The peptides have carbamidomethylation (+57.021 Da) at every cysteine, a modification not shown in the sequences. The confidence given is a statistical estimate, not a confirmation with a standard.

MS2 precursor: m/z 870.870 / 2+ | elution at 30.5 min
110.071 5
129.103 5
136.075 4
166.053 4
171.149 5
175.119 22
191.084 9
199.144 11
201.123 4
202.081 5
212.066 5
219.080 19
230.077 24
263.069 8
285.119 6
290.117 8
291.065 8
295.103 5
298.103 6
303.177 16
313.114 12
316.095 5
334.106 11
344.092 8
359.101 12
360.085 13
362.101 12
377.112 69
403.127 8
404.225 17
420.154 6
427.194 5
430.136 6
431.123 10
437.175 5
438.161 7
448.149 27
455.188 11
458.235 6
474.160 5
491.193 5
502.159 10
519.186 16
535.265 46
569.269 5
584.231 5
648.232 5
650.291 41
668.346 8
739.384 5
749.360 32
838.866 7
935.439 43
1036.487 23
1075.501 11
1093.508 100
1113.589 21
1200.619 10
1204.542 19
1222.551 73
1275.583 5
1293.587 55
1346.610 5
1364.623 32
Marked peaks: 175.119 is y1+, 303.177 is y3+, 404.225 is y4+, 535.265 is y5+, 650.291 is y6+, 749.360 is y7+, 935.439 is y8+, 1036.487 is y9+, 1093.508 is y10+, 1222.551 is y11+, 1293.587 is y12+, 1364.623 is y13+, 230.077 is b2+, 377.112 is b3+, 448.149 is b4+, 519.186 is b5+, 648.232 is b6+, 1075.501 is y10-H2O+, 1204.542 is y11-H2O+, 1275.583 is y12-H2O+, 1346.610 is y13-H2O+, 212.066 is b2-H2O+, 313.114 is b3-CH4SO+, 359.101 is b3-H2O+, 360.085 is b3-NH3+, 430.136 is b4-H2O+, 431.123 is b4-NH3+, 455.188 is b5-CH4SO+, 502.159 is b5-NH3+, 584.231 is b6-CH4SO+, 202.081 is a2+, 420.154 is a4+, 491.193 is a5+, 838.866 is prec-CH4SO++, 191.084 is int M(ox)A-CO, 219.080 is int M(ox)A, 263.069 is int DM(ox), 290.117 is int M(ox)AA, 334.106 is int DM(ox)A
Matches:
* NDM(ox)AAEGTWVDMTGAR [99%]
Mods: oxidation on M3; Calculated mass: 1739.7243 Da; Organism: Homo sapiens; Neutral mass: 1739.725 Da

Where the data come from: The sample was sourced from Homo sapiens. Sample details: material: urine; clinical group: healthy; extract: protein fraction (ultrafiltration retentate, digested); fraction: fraction 3-5; method: LC-MS/MS, Q Exactive. These are HCD spectra.